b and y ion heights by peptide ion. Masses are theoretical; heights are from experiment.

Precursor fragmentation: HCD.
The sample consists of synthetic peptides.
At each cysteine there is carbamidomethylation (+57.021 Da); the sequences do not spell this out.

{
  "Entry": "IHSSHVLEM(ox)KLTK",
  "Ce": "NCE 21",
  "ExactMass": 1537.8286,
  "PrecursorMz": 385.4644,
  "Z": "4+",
  "moz": [147.113, 181.126, 248.160, 251.150, 281.640, 318.691, 326.528, 331.174, 338.182, 361.245, 372.214, 383.212, 387.716, 393.538, 401.225, 430.236, 431.232, 439.754, 452.238, 464.915, 475.922, 489.289, 525.755, 557.818, 562.273, 589.803, 636.375, 661.342, 765.417, 878.502],
  "relInt": [1004, 286, 642, 1844, 1708, 2211, 550, 1098, 164, 1103, 979, 467, 597, 430, 237, 6606, 992, 3157, 2224, 343, 10000, 2301, 253, 297, 1163, 217, 323, 320, 572, 425],
  "ann": ["y1+", "y3++", "y2+", "b2+", "b5++", "y5++", "y8+++", "b6++", "b3+", "y3+", "y9+++", "y6++", "b7++", "b10+++", "y10+++", "y11+++", "b11+++", "y7++", "b8++", "b12+++", "y12+++", "y8++", "b9++", "y9++", "b5+", "b10++", "y5+", "b6+", "y6+", "y7+"]
}

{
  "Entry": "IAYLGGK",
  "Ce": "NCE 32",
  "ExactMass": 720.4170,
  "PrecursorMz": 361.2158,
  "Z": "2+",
  "moz": [147.113, 185.128, 204.134, 261.156, 348.192, 374.240, 537.303, 608.340],
  "relInt": [1908, 2167, 2676, 10000, 364, 5200, 4502, 6128],
  "ann": ["y1+", "b2+", "y2+", "y3+", "b3+", "y4+", "y5+", "y6+"]
}

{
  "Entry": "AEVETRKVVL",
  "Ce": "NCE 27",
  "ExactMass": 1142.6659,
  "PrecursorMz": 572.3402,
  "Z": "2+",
  "moz": [132.102, 201.087, 231.170, 300.155, 330.239, 358.245, 407.725, 422.766, 429.198, 457.259, 458.334, 472.300, 506.793, 530.246, 536.822, 614.435, 686.347, 715.482, 814.442, 844.525, 913.510, 943.594, 1012.579, 1072.636],
  "relInt": [422, 8745, 3606, 1974, 238, 351, 712, 870, 887, 8267, 284, 10000, 9658, 176, 2554, 336, 533, 3125, 3135, 5327, 4951, 5859, 463, 188],
  "ann": ["y1+", "b2+", "y2+", "b3+", "y3+", "y6++", "b7++", "y7++", "b4+", "b8++", "y4+", "y8++", "b9++", "b5+", "y9++", "y5+", "b6+", "y6+", "b7+", "y7+", "b8+", "y8+", "b9+", "y9+"]
}

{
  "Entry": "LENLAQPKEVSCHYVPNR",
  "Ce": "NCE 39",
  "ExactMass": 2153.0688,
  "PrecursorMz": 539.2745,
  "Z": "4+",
  "moz": [175.119, 243.134, 289.162, 357.177, 386.215, 393.206, 470.261, 473.222, 485.283, 495.914, 516.738, 541.298, 557.272, 562.279, 566.272, 630.793, 648.346, 669.357, 685.343, 694.841, 743.367, 785.405, 807.396, 842.915, 945.436, 1032.468, 1131.536, 1260.579, 1388.674, 1485.727],
  "relInt": [2888, 2876, 317, 1993, 10000, 1179, 164, 584, 5098, 628, 840, 561, 197, 341, 1066, 1306, 6738, 152, 186, 1685, 4910, 2356, 169, 378, 1114, 3108, 1692, 1788, 464, 711],
  "ann": ["y1+", "b2+", "y2+", "b3+", "y3+", "y6++", "b4+", "y7++", "y4+", "y12+++", "y8++", "b5+", "b14+++", "y14+++", "y9++", "y10++", "y5+", "b6+", "b12++", "y11++", "y12++", "y6+", "y13++", "y14++", "y7+", "y8+", "y9+", "y10+", "y11+", "y12+"]
}

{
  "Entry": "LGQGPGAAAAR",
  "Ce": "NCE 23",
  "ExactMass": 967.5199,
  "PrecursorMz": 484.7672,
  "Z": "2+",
  "moz": [171.113, 175.119, 246.156, 299.171, 307.174, 317.193, 335.685, 356.193, 388.230, 399.714, 428.225, 453.246, 459.267, 510.267, 516.289, 581.304, 613.342, 652.341, 670.363, 723.378, 794.416, 798.422, 855.443],
  "relInt": [853, 326, 436, 3855, 714, 820, 522, 3337, 2013, 5312, 2355, 159, 685, 159, 614, 410, 7407, 281, 10000, 155, 133, 485, 1335],
  "ann": ["b2+", "y1+", "y2+", "b3+", "y7++", "y3+", "y8++", "b4+", "y4+", "y9++", "y10++", "b5+", "y5+", "b6+", "y6+", "b7+", "y7+", "b8+", "y8+", "b9+", "b10+", "y9+", "y10+"]
}

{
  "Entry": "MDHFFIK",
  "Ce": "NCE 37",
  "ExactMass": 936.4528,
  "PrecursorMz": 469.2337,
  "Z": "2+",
  "moz": [147.113, 247.075, 260.197, 346.200, 384.134, 403.713, 407.265, 531.202, 554.334, 678.270, 691.393, 791.354, 806.420],
  "relInt": [8057, 437, 2817, 1663, 10000, 524, 2095, 4670, 2177, 1630, 828, 92, 742],
  "ann": ["y1+", "b2+", "y2+", "y5++", "b3+", "y6++", "y3+", "b4+", "y4+", "b5+", "y5+", "b6+", "y6+"]
}

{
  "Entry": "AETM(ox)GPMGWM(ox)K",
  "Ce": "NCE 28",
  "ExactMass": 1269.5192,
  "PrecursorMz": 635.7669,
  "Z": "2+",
  "moz": [147.113, 201.087, 294.148, 302.135, 383.175, 411.685, 449.170, 480.228, 485.203, 506.192, 535.727, 537.249, 600.248, 668.289, 734.285, 765.342, 791.306, 822.364, 969.399, 977.386, 1070.447, 1124.421],
  "relInt": [1764, 4080, 2321, 2188, 88, 118, 561, 682, 1626, 522, 7285, 3416, 311, 359, 347, 3413, 246, 10000, 2634, 338, 2783, 337],
  "ann": ["y1+", "b2+", "y2+", "b3+", "y6++", "y7++", "b4+", "y3+", "y8++", "b5+", "y9++", "y4+", "y10++", "y5+", "b7+", "y6+", "b8+", "y7+", "y8+", "b9+", "y9+", "b10+"]
}

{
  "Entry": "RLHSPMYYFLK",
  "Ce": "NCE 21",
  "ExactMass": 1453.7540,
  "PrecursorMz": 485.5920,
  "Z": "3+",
  "moz": [147.113, 204.129, 247.645, 361.692, 407.251, 432.720, 443.224, 481.246, 494.283, 524.755, 524.762, 570.329, 598.289, 654.832, 733.392, 864.432, 885.440, 961.485],
  "relInt": [2113, 1013, 3672, 1837, 3743, 459, 818, 10000, 5596, 5371, 5371, 1422, 2021, 1157, 2661, 1323, 535, 2465],
  "ann": ["y1+", "b3++", "b4++", "b6++", "b3+", "y6++", "b7++", "y7++", "b4+", "b8++", "y8++", "y4+", "b9++", "b10++", "y5+", "y6+", "b7+", "y7+"]
}

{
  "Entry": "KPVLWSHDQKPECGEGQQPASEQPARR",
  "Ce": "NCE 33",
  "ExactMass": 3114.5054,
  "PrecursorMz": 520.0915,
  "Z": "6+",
  "moz": [175.119, 226.155, 250.159, 314.188, 337.849, 378.709, 422.225, 423.222, 438.307, 457.744, 499.310, 506.270, 546.285, 554.940, 570.299, 597.954, 610.333, 616.961, 659.648, 896.428, 924.939, 963.505, 1091.563],
  "relInt": [721, 195, 169, 638, 1191, 388, 2927, 282, 188, 2639, 293, 10000, 275, 309, 276, 765, 277, 1578, 474, 179, 437, 176, 193],
  "ann": ["y1+", "b2+", "y4++", "y5++", "y9+++", "y6++", "y7++", "y11+++", "b4+", "y8++", "y4+", "y9++", "b9++", "b14+++", "y10++", "b15+++", "b10++", "b16+++", "b17+++", "b15++", "b16++", "b8+", "b9+"]
}